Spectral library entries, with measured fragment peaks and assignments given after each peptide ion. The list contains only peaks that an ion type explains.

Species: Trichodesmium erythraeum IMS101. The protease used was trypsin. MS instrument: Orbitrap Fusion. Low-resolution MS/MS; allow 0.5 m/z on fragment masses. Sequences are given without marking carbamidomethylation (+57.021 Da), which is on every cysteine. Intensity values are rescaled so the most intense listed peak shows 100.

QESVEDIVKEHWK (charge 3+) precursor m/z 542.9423
128.96 59 y1-H2O
147.10 28 y1
159.02 100 imm. W
230.07 24 a2
239.97 32 b2-H2O
333.08 44 y2
426.09 24 b4-H2O
428.19 87 y10+++
470.16 43 y3
528.20 35 y8++
536.83 49 parent-H2O+++
581.18 30 y4-H2O
592.18 24 y9++
599.19 37 y4
638.72 24 b11-H2O++
688.24 23 b6
709.25 21 y5-H2O
727.28 87 y5
728.26 43 y5 13C
826.35 61 y6
Conf.: 99%